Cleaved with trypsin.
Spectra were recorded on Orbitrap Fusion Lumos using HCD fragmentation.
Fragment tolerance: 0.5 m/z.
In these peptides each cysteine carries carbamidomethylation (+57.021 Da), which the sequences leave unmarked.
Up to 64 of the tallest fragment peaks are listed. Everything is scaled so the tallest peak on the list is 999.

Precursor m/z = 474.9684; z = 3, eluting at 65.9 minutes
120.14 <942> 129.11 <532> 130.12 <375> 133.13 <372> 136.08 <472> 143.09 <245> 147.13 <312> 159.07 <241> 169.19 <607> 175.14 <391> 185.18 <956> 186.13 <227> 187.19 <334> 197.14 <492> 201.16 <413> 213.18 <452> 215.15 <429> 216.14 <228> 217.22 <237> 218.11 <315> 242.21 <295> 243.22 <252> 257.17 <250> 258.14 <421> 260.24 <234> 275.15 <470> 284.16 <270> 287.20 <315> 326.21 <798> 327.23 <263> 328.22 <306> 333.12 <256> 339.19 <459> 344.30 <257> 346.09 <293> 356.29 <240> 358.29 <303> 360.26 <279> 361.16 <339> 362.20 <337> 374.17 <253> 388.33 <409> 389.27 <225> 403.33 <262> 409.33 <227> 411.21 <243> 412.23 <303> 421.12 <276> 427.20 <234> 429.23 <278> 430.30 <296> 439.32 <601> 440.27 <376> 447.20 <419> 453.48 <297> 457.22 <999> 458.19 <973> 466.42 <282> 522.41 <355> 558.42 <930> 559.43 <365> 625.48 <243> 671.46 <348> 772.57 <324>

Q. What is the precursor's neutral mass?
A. Multiplying (m/z − 1.00728) by 3 gives a neutral mass of 1421.883 Da.

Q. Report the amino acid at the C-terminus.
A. It is lysine (K).

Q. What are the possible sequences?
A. IVPVEITIGLLQK
Certainty: high, 99%

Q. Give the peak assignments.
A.
- y1-18, 129.11
- y1, 147.13
- a2, 185.18
- b2, 213.18
- y2-18, 257.17
- y2, 275.15
- b6(2+), 326.21
- y3, 388.33
- b4, 409.33
- y5, 558.42
- y5 13C, 559.43
- y6, 671.46
- y7, 772.57

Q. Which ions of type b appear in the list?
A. b2, b4 and b6.

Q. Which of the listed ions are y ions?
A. y1, y2, y3, y5, y6 and y7.

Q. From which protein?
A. UMP-CMP kinase (A0A913X6S0), residues 83 to 95.